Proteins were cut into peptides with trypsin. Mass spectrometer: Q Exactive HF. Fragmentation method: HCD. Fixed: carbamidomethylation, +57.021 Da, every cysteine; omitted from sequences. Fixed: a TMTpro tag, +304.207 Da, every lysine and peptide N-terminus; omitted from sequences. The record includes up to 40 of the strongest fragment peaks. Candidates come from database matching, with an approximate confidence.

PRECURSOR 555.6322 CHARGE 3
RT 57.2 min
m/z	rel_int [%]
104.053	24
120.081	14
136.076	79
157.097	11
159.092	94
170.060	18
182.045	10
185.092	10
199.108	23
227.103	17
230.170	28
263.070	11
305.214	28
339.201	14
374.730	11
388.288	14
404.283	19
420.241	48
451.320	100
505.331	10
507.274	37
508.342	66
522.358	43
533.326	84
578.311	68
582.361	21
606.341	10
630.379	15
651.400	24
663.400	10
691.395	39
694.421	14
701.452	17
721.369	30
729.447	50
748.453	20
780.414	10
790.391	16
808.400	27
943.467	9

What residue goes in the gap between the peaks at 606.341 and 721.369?
Spacing 115.028 -> aspartate (D), residue mass 115.027.

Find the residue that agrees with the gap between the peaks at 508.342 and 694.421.
The distance between the peaks is 186.079, which fits the residue mass of tryptophan (W), 186.079.

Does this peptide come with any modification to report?
No, none.

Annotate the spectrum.
immonium Y: 136.08
immonium W: 159.09
intact tag: 305.21
y3-NH3^2+: 339.20
b1: 404.28
y1: 451.32
y2: 508.34
b3: 606.34
y3: 694.42
b4: 721.37
b5-H2O: 790.39
b5: 808.40

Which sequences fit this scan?
VSDDSYWGK 99%
Probably co-isolated: DLPVVSPEAK (3+), giving y2 522.36, b2 533.33, b3 630.38, y3 651.40, b4 729.45, y4 748.45